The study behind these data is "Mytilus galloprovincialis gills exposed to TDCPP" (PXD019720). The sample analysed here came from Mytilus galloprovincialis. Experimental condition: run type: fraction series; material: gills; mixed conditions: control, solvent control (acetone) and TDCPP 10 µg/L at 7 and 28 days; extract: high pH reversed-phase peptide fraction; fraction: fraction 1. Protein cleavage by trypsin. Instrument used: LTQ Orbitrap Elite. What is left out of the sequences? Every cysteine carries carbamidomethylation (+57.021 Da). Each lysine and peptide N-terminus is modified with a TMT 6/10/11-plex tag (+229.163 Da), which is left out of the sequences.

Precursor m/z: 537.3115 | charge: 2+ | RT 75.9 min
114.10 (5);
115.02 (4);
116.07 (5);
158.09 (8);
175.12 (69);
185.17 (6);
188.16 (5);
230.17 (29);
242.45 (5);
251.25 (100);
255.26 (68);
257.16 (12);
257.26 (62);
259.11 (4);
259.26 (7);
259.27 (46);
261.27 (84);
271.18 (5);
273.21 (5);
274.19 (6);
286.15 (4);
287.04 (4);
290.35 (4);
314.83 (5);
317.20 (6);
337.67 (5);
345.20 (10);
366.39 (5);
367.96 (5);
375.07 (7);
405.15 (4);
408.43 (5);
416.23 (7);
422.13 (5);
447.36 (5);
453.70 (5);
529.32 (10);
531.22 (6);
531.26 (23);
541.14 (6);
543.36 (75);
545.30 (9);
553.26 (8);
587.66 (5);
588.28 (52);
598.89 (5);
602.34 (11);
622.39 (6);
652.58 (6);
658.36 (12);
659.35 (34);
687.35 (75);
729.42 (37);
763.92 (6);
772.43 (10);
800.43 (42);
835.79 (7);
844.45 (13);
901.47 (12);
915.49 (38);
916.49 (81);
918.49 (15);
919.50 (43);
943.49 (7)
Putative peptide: DADGVLVR, almost certain, 99%
Chemical formula: C43[13C]4H81N12[15N]O15 | Calculated mass: 1072.6080 Da | Mass error: +0.5 ppm | Bond coverage: 7 of 7 | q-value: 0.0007 | Organism: Mytilus galloprovincialis | Neutral mass: 1072.608 Da | Order taken from the database: none
Marked peaks:
ion	m/z
y1	175.12
y2	274.19
y5	543.36
y7	729.42
b1	345.20
b2	416.23
b3	531.26
b4	588.28
b5	687.35
b6	800.43
y1-NH3	158.09
y2-NH3	257.16
a1	317.20
a5	659.35
a6	772.43
cleaved tag	230.17